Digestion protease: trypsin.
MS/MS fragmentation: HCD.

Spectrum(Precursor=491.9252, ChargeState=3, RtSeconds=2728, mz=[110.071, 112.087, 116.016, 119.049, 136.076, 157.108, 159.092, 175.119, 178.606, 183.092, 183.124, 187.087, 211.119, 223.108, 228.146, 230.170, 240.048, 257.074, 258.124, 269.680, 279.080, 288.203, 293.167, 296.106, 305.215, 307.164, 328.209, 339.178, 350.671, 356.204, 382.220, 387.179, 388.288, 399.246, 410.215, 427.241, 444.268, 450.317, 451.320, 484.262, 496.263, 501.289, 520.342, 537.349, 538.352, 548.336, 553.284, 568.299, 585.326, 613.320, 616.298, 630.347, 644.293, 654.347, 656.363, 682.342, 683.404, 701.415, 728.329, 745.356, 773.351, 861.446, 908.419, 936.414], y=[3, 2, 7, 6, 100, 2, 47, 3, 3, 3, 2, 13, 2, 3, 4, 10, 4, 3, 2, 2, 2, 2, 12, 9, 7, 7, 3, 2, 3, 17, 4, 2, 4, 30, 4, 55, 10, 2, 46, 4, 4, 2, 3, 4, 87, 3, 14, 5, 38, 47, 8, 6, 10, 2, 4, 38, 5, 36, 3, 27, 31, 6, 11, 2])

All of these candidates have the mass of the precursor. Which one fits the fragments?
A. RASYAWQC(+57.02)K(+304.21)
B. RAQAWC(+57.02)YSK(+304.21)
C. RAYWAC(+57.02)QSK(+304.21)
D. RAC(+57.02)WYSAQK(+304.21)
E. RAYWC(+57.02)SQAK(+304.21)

B: RAQAWC(+57.02)YSK(+304.21). Number of matched b and y ions: 2 for A, 14 for B, 5 for C, 2 for D and 2 for E.

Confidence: very strong
Peaks accounted for:
136.076  imm. Y
538.352  y2
427.241  b4
159.092  imm. W
613.320  b5
451.320  y1
585.326  a5
701.415  y3
773.351  b6
399.246  a4
745.356  a6
356.204  b3
908.419  a7
305.215  whole tag
307.164  b5++
861.446  y4
683.404  y3-H2O
410.215  b4-NH3
228.146  b2
328.209  a3
520.342  y2-H2O
178.606  b3++
211.119  b2-NH3
269.680  y2++
339.178  b3-NH3
387.179  b6++
258.124  int. AW
936.414  b7
112.087  imm. R-NH3